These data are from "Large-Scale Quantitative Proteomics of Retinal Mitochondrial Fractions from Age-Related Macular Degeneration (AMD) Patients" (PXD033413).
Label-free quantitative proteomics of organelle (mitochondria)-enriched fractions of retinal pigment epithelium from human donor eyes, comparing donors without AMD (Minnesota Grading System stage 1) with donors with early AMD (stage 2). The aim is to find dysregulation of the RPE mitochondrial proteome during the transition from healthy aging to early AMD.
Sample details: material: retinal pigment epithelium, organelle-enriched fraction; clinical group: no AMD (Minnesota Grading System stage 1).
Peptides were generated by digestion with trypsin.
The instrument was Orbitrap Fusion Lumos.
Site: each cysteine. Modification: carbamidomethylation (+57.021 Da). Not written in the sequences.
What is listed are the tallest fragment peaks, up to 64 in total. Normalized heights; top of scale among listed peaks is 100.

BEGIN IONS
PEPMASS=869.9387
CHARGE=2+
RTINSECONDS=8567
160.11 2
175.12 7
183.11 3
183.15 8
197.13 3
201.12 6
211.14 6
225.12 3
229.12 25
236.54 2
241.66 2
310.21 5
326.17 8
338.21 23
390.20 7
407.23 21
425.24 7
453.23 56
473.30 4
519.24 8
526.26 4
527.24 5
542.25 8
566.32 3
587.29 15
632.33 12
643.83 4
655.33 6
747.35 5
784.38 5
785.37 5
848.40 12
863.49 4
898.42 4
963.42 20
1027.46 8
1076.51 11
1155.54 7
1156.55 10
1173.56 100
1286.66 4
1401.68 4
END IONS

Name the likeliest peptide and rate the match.
[Gln->pyro-Glu]-QLLDLPLDTDLENEK, probability 99%

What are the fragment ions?
390.20	y3 +NEK
519.24	y4 +E
632.33	y5 +L
747.35	y6 +D
848.40	y7 +T
963.42	y8 +D
1076.51	y9 +L
1173.56	y10 +P
587.29	y10^2
1286.66	y11 +L
643.83	y11^2
1401.68	y12 +D
225.12	b2 +[Gln->pyro-Glu]-QL
338.21	b3 +L
453.23	b4 +D
566.32	b5 +L
1155.54	y10-H2O
1156.55	y10-NH3
197.13	a2
310.21	a3
425.24	a4
183.15	LP-CO internal
201.12	LD-CO internal
211.14	LP internal
229.12	LD internal
326.17	DLP internal
542.25	PLDTD internal

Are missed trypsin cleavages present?
No missed cleavages.

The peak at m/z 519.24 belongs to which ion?
You are looking at y4 at m/z 519.24, which corresponds to the last 4 residues (ENEK), charge 1+.

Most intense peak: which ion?
Ion: y10. m/z: 1173.56. Corresponds to the last 10 residues (PLDTDLENEK), charge 1+.